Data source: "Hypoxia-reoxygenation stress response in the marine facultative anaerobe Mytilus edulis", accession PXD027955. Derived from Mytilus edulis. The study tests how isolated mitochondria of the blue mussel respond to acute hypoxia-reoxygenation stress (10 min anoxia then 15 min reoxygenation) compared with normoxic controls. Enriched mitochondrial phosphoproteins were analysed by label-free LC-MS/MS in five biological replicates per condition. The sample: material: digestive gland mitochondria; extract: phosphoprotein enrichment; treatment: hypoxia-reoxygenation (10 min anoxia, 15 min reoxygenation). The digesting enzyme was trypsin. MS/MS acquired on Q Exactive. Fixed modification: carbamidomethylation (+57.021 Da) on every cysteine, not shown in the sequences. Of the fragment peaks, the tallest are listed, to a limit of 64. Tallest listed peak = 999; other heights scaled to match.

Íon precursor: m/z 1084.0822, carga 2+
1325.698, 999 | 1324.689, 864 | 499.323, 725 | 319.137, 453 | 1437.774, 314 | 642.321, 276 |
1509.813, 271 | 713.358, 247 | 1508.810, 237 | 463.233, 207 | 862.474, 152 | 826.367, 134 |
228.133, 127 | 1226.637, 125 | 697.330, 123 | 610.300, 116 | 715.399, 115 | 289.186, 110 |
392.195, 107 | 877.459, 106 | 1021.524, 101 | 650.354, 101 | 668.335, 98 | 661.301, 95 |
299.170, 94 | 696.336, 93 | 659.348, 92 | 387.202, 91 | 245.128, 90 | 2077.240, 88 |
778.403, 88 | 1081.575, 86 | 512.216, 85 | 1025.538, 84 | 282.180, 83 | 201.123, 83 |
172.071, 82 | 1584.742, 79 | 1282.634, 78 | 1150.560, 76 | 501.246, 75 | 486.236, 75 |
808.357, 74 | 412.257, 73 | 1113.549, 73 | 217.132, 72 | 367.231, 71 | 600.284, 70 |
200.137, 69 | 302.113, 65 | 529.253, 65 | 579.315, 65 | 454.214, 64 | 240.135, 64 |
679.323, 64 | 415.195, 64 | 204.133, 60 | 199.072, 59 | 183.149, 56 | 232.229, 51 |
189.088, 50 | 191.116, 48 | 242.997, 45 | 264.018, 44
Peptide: NGFLNLALPFFAFSEPIAAK (confidence 0.90)
PTMs: none | Mass error: -0.7 ppm | Matched intensity: 68% | Bond coverage: 8 of 19 | Precursor neutral mass: 2166.150 Da
Labelled peaks:
y12+i 1325.698
y12 1324.689
y5 499.323
b3 319.137
y13 1437.774
b6-NH3 642.321
y14+i 1509.813
b7-NH3 713.358
y14 1508.810
PFFA internal 463.233
LN internal 228.133
PFFAFS internal 697.330
PFFAF internal 610.300
y7 715.399
y3 289.186
PFF internal 392.195
NLA internal 299.170
b6 659.348
PF internal 245.128
ALP internal 282.180
y2-NH3 201.123
b2 172.071
LNLA internal 412.257
PF-CO internal 217.132
y2-H2O 200.137
b3-NH3 302.113
b4-NH3 415.195